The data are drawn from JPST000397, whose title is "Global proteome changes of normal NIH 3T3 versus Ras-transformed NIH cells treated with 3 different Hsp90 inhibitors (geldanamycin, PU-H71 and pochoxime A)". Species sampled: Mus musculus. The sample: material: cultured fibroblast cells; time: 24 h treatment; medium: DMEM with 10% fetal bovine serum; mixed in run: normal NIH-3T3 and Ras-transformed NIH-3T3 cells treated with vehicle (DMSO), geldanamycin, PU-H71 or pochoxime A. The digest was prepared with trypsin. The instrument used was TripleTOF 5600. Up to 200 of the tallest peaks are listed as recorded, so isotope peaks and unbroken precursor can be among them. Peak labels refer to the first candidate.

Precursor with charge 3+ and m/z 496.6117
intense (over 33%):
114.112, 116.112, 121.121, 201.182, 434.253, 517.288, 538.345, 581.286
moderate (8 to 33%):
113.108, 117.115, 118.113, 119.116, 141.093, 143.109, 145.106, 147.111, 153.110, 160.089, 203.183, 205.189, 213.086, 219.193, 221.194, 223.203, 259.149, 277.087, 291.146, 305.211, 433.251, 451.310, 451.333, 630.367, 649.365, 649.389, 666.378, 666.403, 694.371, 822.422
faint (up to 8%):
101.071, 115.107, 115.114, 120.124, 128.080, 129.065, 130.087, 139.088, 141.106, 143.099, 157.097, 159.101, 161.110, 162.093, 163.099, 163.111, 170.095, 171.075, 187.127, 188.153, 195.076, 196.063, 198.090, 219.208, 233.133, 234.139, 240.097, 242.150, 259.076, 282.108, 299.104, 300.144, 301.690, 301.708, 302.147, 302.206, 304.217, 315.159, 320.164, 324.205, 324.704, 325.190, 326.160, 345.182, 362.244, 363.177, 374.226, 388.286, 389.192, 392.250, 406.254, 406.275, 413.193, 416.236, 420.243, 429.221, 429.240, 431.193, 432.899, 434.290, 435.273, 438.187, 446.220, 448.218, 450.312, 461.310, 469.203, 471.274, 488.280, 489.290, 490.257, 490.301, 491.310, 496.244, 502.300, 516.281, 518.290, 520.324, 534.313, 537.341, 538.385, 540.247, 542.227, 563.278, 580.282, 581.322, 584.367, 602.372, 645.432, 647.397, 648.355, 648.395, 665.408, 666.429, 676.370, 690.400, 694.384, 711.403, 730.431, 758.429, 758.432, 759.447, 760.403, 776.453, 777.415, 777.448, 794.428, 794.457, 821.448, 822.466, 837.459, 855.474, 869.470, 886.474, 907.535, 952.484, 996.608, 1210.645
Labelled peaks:
- Q immonium, 101.071
- reporter, 113.108
- reporter, 114.112
- reporter, 115.107
- reporter, 115.114
- reporter, 116.112
- reporter, 117.115
- reporter, 118.113
- reporter, 119.116
- reporter, 121.121
- whole tag, 305.211
- y3-NH3++, 325.190
- a1+, 406.254
- b1+, 434.253
- y1-NH3+, 434.290
- y1+, 451.310
- b2-CH4SO+, 517.288
- b2-CH4SO+ isotope, 518.290
- y2+, 538.345
- b2-H2O+, 563.278
- b2+, 581.286
- b3-CH4SO+, 630.367
- y3-H2O+, 648.395
- y3-NH3+, 649.389
- a3+, 666.378
- y3+, 666.403
- b3-H2O+, 676.370
- b3+, 694.371
- b4-CH4SO+, 758.429
- y4-H2O+, 776.453
- a4+, 794.428
- y4+, 794.457
- b4+, 822.422
- y5+, 907.535
Interpretation: (itraq8)-EM(ox)LQQSK(itraq8)
Conf.: 99%
Formula: C49[13C]14H110N16[15N]2O20S
Monoisotopic mass: 1486.8275 Da
Mass error: -9.5 ppm
Share of listed intensity explained: 53%
Order not fixed by the main ion series: none